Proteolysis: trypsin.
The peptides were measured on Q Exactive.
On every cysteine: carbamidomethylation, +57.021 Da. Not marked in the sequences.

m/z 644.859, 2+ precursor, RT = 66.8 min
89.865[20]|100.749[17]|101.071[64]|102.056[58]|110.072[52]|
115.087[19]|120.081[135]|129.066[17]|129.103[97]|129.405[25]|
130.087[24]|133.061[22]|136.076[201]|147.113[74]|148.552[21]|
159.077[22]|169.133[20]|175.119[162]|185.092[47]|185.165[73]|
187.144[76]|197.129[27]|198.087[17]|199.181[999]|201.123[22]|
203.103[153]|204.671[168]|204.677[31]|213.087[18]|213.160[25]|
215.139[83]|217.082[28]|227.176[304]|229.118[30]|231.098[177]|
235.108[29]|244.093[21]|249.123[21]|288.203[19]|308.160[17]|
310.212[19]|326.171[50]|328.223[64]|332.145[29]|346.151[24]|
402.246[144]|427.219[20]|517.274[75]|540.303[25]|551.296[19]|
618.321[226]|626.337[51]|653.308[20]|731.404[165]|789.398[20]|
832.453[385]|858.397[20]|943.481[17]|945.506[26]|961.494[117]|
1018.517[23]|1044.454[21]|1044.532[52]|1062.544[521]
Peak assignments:
175.119,y1 +R
288.203,y2 +L
402.246,y3 +N
517.274,y4 +D
618.321,y5 +T
731.404,y6 +L
832.453,y7 +T
961.494,y8 +E
1062.544,y9 +T
227.176,b2 +LI
328.223,b3 +T
943.481,y8-H2O
1044.532,y9-H2O
310.212,b3-H2O
540.303,b5-H2O
199.181,a2
187.144,IT-CO internal
197.129,IT-H2O internal
203.103,TE-CO internal
213.087,TE-H2O internal
215.139,IT internal
217.082,TD internal
231.098,TE internal
332.145,TET internal
102.056,imm(E)
Proposed peptides:
* LITETLTDNLR, 99%
Matched intensity: 71% | Cleavages seen: 9 of 10 | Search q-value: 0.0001 | Neutral mass: 1287.703 Da | Order not shown by the fragments: none